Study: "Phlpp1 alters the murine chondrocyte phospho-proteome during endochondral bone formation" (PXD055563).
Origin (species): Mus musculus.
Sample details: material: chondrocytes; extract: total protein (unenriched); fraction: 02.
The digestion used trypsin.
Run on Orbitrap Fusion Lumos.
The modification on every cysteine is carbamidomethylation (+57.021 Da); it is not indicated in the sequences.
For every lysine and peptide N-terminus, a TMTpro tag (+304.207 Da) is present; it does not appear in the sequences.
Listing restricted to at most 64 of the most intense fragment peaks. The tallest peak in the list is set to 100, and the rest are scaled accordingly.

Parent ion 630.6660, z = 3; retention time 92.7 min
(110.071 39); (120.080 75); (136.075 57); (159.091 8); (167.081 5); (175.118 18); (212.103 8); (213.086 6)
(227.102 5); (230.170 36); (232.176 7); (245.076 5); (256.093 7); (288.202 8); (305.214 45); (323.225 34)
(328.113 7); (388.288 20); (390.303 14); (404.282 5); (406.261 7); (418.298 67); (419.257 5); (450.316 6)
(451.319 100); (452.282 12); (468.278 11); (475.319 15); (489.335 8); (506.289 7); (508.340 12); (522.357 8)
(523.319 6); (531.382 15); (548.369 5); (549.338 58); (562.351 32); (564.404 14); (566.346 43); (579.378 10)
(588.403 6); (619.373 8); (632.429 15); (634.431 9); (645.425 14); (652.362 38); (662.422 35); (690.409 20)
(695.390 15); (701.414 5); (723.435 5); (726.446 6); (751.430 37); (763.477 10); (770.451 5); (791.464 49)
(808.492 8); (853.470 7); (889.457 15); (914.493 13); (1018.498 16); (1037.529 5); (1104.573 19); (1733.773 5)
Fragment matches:
y1+ 451.32
b1+ 418.30
b2+ 549.34
b4+ 791.46
whole tag 305.21
y2+ 566.35
b3+ 662.42
y3+ 695.39
a1+ 390.30
a3+ 634.43
b6+ 1037.53
Interpretation: LMIEMDGTEN[+0.9840]K
Estimated probability: 99%
Chemical formula: C68[13C]14H138N14[15N]4O27S2 | Monoisotopic mass: 1888.9771 Da | Bonds covered: 8 of 10 | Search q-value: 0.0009 | Measured neutral mass: 1888.976 Da | Residues whose order the peaks leave open: M5-D6, G7-T8